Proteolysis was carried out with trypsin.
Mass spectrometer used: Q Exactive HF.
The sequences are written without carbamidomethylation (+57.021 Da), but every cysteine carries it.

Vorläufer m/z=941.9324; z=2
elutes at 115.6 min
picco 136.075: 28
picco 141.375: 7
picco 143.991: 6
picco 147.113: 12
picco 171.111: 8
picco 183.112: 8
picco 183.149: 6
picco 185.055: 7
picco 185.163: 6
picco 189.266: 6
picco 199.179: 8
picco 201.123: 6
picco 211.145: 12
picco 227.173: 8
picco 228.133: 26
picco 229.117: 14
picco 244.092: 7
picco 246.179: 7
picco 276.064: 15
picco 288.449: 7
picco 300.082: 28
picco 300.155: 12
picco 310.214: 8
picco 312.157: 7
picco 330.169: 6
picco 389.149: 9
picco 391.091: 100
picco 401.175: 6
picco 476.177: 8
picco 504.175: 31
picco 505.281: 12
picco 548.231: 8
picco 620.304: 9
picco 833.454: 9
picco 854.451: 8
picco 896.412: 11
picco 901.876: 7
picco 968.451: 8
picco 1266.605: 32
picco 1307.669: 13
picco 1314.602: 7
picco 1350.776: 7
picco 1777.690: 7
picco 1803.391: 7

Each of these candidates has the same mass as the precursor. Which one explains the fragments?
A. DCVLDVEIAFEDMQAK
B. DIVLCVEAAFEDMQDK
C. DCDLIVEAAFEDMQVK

C, which is DCDLIVEAAFEDMQVK.

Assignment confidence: 0.99
Peak assignments: 391.091 b3 | 1266.605 y11 | 504.175 b4 | 228.133 int. QV | 276.064 b2 | 229.117 int. DL | 300.155 int. VEA | 505.281 y4 | 147.113 y1 | 896.412 y7 | 620.304 y5 | 389.149 int. CDL | 476.177 a4 | 246.179 y2 | 201.123 int. DL-CO